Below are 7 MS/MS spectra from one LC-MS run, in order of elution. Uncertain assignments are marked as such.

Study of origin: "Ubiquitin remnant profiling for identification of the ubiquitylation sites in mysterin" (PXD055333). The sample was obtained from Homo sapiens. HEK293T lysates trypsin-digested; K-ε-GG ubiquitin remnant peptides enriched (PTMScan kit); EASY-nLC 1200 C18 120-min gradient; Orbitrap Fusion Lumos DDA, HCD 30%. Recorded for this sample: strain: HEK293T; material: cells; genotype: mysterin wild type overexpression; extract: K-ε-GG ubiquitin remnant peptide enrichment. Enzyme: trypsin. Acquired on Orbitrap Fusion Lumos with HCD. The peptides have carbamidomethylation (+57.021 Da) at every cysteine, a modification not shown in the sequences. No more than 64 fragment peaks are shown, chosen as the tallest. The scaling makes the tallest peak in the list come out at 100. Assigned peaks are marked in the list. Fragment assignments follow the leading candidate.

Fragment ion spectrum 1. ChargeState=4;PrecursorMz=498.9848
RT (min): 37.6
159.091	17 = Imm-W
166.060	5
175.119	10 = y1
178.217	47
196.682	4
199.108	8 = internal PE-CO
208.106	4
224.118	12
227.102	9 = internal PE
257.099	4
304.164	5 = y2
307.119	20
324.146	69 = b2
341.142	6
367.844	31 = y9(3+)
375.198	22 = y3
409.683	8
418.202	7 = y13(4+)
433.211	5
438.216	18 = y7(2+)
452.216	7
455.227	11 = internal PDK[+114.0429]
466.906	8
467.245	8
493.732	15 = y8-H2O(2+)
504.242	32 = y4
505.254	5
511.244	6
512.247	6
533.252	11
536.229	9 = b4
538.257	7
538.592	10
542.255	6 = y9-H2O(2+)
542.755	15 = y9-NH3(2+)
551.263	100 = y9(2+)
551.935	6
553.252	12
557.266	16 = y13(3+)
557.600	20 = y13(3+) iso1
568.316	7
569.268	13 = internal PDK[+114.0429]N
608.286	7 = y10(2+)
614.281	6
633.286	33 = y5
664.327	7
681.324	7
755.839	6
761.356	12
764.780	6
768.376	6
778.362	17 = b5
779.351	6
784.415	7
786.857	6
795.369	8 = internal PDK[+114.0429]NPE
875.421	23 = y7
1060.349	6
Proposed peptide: WHPDK[+114.0429]NPENKEEAER
Match confidence: 95%
Cleavages seen: 10 of 14

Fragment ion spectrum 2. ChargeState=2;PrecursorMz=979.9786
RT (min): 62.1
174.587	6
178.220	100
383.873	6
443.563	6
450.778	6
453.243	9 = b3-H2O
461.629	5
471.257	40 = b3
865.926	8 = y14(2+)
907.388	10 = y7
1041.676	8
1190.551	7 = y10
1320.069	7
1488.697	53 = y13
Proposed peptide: DLK[+114.0429]PSNLAVNEDCELK
Match confidence: 90%
Cleavages seen: 4 of 15

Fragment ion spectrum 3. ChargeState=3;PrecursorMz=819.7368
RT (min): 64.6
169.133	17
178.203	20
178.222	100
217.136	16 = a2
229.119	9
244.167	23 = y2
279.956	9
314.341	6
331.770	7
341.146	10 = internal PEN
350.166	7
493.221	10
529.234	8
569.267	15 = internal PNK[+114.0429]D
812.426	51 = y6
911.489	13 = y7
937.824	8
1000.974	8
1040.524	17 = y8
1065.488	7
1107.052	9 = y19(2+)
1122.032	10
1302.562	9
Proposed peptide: LMPENPTYAETAVEVPNK[+114.0429]DPK
Match confidence: 90%
Cleavages seen: 5 of 20

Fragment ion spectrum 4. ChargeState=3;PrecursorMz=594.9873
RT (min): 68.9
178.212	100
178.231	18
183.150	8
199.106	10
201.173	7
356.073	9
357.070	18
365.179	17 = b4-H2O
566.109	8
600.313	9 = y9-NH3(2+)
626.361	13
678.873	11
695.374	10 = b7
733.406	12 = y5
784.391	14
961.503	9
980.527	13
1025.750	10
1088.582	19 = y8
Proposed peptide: [-17.0265]-QVATALQNLQTK[+114.0429]TNR
Match confidence: 60%

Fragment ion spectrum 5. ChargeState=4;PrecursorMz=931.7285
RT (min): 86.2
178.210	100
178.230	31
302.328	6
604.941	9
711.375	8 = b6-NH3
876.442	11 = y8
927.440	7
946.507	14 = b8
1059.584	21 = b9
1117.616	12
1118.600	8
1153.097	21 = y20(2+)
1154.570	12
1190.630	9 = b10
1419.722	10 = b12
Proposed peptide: LVTREEFAIMQTPAGELYDK[+114.0429]SIIQSAQQDSIK
Match confidence: 60%

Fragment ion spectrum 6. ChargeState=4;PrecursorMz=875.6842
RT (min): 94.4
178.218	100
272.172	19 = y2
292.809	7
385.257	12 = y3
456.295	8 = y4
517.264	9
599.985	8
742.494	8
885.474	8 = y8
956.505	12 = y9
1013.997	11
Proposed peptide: EK[+114.0429]DYKQALVQYMEGLNVADYAASDQVALPR
Match confidence: 30%
Could also be: EKDYK[+114.0429]QALVQYMEGLNVADYAASDQVALPR (confidence 30%)

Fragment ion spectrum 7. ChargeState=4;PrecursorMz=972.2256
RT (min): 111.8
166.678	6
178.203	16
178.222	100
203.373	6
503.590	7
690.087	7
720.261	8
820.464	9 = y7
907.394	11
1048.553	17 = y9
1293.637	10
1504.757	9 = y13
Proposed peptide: LPYNTSDDPWLTAYNFLQK[+114.0429]NDLNPMFLDQVAK
Match confidence: 60%